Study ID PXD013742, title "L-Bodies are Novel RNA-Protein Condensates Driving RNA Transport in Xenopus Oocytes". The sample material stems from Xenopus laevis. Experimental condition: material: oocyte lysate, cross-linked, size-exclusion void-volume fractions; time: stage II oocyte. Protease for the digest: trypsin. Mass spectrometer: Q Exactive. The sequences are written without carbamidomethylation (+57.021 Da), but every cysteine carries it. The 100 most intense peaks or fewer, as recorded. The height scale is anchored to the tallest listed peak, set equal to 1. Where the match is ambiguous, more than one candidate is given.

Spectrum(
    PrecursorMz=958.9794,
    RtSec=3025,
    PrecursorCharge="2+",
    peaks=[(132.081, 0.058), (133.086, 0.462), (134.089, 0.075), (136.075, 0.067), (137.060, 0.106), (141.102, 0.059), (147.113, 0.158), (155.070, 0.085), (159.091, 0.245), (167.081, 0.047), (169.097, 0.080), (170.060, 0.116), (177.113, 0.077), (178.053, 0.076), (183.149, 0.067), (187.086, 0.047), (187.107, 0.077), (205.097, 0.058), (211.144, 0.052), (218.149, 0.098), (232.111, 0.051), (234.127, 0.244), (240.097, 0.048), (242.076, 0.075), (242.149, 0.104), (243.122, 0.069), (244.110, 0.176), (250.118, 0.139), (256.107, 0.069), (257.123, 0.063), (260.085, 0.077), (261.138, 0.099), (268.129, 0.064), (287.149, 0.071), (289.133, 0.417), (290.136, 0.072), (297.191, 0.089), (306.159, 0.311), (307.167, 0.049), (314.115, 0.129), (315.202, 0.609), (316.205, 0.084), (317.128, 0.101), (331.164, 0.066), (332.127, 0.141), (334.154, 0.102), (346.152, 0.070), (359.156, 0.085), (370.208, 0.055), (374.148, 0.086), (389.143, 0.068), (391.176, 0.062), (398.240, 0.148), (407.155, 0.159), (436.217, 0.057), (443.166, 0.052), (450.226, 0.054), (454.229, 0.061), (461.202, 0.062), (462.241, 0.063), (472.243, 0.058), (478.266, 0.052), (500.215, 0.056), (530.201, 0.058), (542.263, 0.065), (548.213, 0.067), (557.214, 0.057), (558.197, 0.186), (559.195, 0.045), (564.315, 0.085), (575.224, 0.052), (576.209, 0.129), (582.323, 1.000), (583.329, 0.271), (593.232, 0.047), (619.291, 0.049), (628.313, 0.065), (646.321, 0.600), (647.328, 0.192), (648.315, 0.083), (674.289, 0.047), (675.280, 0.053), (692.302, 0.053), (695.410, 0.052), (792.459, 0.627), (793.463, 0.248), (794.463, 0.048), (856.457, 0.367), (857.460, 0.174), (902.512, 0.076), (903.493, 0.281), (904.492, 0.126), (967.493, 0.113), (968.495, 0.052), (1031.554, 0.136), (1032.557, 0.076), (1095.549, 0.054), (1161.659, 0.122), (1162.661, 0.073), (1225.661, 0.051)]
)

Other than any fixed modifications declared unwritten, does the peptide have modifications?
Yes, namely oxidation on M14.

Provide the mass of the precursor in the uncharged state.
Neutral mass: 1915.944 Da; formula: (m/z − 1.00728) × 2.

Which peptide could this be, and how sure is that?
WFGSDVLQQPLPSM[Oxidation]PAK
Confidence: secure
Alternative assignments: nothing close

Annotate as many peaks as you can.
y6-CH4SO (582.32); y8-CH4SO (792.46); y3 (315.20); y6 (646.32); y8 (856.46); a2 (306.16); y6-CH4SO M+1 (583.33); y8-CH4SO M+1 (793.46); immonium W (159.09); y6 M+1 (647.33); y8 M+1 (857.46); int. FGSD (407.16); y1 (147.11); y4-CH4SO (398.24); int. PSM[Oxidation] (332.13); int. PSM[Oxidation]-H2O (314.12); y11-CH4SO (1161.66); y9-NH3 (967.49); b2 (334.15); y2 (218.15); y3-H2O (297.19); int. GSDV (359.16); y3 M+1 (316.21); int. GSD (260.09); int. GSD-H2O (242.08); y11-CH4SO M+1 (1162.66); y6-H2O (628.31); int. PLPSM[Oxidation] (542.26); y4 (462.24); b3 (391.18); int. PSM[Oxidation]PA (500.22); int. LQQ (370.21); y10-NH3 (1095.55); b6 (692.30); y7-CH4SO (695.41); y9-NH3 M+1 (968.50); b5-H2O (575.22); y11 (1225.66); y8-CH4SO M+2 (794.46); b6-H2O (674.29); b5 (593.23)

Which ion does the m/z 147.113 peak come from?
The ion at m/z 147.113 is y1, corresponding to the last residue (K), charge 1+.

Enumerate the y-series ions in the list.
y1, y2, y3, y4, y6, y8 and y11.